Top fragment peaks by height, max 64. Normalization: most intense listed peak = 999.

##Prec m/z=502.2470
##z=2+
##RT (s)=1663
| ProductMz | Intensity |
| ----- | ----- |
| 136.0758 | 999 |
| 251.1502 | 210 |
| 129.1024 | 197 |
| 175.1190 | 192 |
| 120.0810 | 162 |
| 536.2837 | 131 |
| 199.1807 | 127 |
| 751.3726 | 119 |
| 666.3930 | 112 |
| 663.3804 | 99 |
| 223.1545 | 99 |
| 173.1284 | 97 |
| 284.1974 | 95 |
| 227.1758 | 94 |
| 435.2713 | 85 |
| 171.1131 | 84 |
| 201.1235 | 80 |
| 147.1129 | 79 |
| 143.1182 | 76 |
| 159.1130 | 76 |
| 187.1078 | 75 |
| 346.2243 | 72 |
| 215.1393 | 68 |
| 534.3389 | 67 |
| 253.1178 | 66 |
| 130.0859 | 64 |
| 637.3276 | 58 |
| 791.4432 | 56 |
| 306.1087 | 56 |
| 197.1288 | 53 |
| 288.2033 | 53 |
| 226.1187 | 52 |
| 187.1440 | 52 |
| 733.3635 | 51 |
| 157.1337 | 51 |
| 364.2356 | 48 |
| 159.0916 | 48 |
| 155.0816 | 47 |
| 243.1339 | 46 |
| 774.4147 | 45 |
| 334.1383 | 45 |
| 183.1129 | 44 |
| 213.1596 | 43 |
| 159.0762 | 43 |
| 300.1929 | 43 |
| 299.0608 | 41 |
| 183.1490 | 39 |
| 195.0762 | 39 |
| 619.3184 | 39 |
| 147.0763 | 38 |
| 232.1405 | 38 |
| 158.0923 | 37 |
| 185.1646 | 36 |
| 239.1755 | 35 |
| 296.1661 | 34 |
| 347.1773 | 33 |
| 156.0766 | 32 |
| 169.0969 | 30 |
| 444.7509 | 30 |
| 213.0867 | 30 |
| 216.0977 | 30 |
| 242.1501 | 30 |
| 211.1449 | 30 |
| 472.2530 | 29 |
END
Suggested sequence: HLLGDTNYA (confidence 0.98)
Elemental formula: C44H66N12O15
Bonds covered: 5 of 8
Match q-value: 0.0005
Protein match: Propionyl-CoA carboxylase beta chain, mitochondrial (Pccb, Q99MN9)
Taxon: Mus musculus
Neutral mass: 1002.479 Da
Peptide ends: one end was not made by the enzyme
Peak annotations:
  253.1178 y2
  251.1502 b2
  364.2356 b3
  536.2837 b5
  637.3276 b6
  751.3726 b7
  346.2243 b3-18
  619.3184 b6-18
  733.3635 b7-18
  223.1545 a2
  284.1974 LLG internal
  136.0758 imm Y

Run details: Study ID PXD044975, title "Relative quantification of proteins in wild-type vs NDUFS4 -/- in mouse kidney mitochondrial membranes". Derived from Mus musculus. Conditions of this sample: material: kidney mitochondrial membranes; genotype: Ndufs4 knockout (-/-); health: Leigh syndrome model; time: age 4-5 weeks. Protein cleavage by trypsin. Acquired on Q Exactive HF with HCD.